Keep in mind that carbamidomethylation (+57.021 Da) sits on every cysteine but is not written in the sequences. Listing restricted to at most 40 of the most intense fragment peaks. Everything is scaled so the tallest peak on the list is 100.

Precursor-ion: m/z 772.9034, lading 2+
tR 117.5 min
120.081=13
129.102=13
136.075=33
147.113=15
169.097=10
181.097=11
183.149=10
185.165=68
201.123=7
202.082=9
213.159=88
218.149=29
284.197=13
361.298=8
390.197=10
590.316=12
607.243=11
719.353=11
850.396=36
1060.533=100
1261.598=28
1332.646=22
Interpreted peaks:
147.113  y1 +K
218.149  y2 +A
390.197  y4 +GN[Deamidated]
590.316  y6 +SI
719.353  y7 +E
850.396  y8 +M
1060.533  y10 +PI
1261.598  y12 +SN
1332.646  y13 +A
213.159  b2 +VL
284.197  b3 +A
129.102  y1-H2O
201.123  y2-NH3
185.165  a2
202.082  SN internal
Top candidate: VLASNPIMESIGN[Deamidated]AK
Assignment confidence: very strong
Alternative assignments: none
Modifications: deamidation on N13; Calculated mass: 1543.7916 Da; Intensity explained: 83%; Bond coverage: 9 of 14; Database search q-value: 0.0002; Protein: Unconventional myosin-Va (Myo5a, Q99104); Residues whose order the peaks leave open: V1-L2, S4-N5, P6-I7, S10-I11, G12-N13

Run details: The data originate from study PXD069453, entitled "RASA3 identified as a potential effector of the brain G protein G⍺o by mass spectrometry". The biological material was derived from Mus musculus. Conditions of this sample: material: whole brain lysate immunoprecipitate; treatment: control IgG IP; extract: gel plug in-gel tryptic digest. The protease used was trypsin. Instrument of acquisition: Q Exactive Plus.